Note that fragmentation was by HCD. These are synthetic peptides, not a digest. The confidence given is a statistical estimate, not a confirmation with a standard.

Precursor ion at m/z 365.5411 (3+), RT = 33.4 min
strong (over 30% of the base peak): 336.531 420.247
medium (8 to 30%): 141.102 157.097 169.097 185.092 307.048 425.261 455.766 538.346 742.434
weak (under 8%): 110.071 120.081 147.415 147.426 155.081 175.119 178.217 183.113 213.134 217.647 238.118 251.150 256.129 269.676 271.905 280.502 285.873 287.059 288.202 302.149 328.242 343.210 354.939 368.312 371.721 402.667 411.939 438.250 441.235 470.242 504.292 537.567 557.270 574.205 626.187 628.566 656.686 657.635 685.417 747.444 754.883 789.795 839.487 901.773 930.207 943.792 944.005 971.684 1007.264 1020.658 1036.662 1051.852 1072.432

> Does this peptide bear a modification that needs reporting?
None.

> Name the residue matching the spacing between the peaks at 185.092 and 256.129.
The gap equals 71.037 and corresponds to alanine (A), which has a residue mass of 71.037.

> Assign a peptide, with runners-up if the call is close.
SPAPGFIHLR (0.99)

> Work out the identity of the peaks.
[(175.12, "y1"), (288.20, "y2"), (425.26, "y3"), (213.13, "y3 2+"), (538.35, "y4"), (269.68, "y4 2+"), (685.42, "y5"), (343.21, "y5 2+"), (742.43, "y6"), (371.72, "y6 2+"), (839.49, "y7"), (420.25, "y7 2+"), (280.50, "y7 3+"), (455.77, "y8 2+"), (504.29, "y9 2+"), (336.53, "y9 3+"), (185.09, "b2"), (256.13, "b3"), (557.27, "b6"), (238.12, "b3-H2O"), (157.10, "a2"), (141.10, "int. PA-CO"), (155.08, "int. PG"), (169.10, "int. PA"), (251.15, "int. IH"), (302.15, "int. PGF"), (470.24, "int. PAPGF"), (110.07, "imm. H"), (120.08, "imm. F")]